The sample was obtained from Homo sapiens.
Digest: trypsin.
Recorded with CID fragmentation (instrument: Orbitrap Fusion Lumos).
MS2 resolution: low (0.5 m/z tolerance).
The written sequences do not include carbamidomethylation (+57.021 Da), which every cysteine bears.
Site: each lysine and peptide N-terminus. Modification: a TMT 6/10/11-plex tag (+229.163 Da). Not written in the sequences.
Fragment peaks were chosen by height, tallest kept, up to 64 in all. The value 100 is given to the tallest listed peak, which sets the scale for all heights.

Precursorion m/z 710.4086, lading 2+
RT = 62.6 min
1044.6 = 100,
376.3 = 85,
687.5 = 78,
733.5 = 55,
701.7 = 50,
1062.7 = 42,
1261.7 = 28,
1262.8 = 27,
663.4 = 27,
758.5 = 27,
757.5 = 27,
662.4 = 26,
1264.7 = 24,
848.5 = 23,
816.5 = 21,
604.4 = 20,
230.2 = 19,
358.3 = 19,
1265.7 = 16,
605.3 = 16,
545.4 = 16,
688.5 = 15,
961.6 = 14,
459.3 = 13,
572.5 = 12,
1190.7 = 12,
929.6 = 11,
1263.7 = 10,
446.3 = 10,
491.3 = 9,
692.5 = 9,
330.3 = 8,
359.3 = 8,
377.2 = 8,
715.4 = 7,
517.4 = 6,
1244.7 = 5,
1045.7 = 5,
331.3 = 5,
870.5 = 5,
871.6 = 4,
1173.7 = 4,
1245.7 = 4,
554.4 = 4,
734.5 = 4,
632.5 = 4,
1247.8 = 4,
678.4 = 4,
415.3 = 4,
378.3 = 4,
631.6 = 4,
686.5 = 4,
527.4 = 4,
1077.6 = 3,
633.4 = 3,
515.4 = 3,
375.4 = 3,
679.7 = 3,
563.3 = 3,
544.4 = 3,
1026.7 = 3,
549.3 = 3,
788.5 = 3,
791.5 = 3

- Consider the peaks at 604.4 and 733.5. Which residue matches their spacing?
  The observed gap, 129.1, agrees with the residue mass of glutamate (E), 129.0.

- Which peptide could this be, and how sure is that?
  QTLDELDK
Estimated probability: 0.99
Not ruled out: none close

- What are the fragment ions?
  330.3 is a1 | 358.3 is b1 | 376.3 is y1 | 377.2 is y1 isotope | 459.3 is b2 | 491.3 is y2 | 544.4 is a3 | 554.4 is b3-H2O | 572.5 is b3 | 604.4 is y3 | 687.5 is b4 | 688.5 is b4 isotope | 701.7 is precursor-H2O++ | 715.4 is y4-H2O | 733.5 is y4 | 734.5 is y4 isotope | 788.5 is a5 | 816.5 is b5 | 848.5 is y5 | 929.6 is b6 | 961.6 is y6 | 1026.7 is b7-H2O | 1044.6 is b7 | 1062.7 is y7

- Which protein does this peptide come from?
  Hyaluronan mediated motility receptor (HMMR, O75330), residues 380 to 387.